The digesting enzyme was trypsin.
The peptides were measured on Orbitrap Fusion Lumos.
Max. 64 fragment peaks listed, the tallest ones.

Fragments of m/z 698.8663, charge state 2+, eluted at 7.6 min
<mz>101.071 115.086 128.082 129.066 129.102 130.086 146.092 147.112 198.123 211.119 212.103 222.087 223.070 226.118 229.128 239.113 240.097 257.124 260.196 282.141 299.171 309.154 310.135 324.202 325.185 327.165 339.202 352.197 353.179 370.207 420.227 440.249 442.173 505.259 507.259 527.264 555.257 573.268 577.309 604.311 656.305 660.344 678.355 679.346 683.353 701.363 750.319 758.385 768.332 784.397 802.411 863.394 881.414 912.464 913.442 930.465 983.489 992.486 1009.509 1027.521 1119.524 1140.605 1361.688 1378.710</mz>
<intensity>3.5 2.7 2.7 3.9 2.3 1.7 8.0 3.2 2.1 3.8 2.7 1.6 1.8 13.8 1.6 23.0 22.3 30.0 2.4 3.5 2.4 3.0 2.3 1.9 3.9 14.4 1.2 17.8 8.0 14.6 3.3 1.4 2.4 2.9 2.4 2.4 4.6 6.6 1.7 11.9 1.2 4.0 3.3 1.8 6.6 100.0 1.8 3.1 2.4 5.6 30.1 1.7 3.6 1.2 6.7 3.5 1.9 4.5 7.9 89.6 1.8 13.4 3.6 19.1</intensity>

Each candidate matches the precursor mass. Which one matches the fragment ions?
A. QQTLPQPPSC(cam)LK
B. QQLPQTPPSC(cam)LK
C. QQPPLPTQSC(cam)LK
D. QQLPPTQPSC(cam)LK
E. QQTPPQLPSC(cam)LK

B, i.e. QQLPQTPPSC(cam)LK. b and y ions that find a matching peak: 8 for A, 12 for B, 6 for C, 10 for D and 7 for E.

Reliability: 99%
Labelled peaks: 101.071 a1, 129.102 y1-H2O, 130.086 y1-NH3, 147.112 y1, 198.123 internal PQ-CO, 226.118 internal PQ, 229.128 a2, 239.113 b2-H2O, 240.097 b2-NH3, 257.124 b2, 260.196 y2, 309.154 internal PQT-H2O, 327.165 internal PQT, 339.202 internal QLP, 352.197 b3-H2O, 353.179 b3-NH3, 370.207 b3, 420.227 y3, 440.249 internal LPQT, 442.173 internal PPSC(cam), 505.259 y9-H2O²⁺, 507.259 y4, 555.257 internal PPSC(cam)L, 577.309 b5-H2O, 604.311 y5, 678.355 b6-H2O, 683.353 y6-H2O, 701.363 y6, 784.397 y7-H2O, 802.411 y7, 912.464 y8-H2O, 913.442 y8-NH3, 930.465 y8, 1009.509 y9-H2O, 1027.521 y9, 1119.524 b10-H2O, 1140.605 y10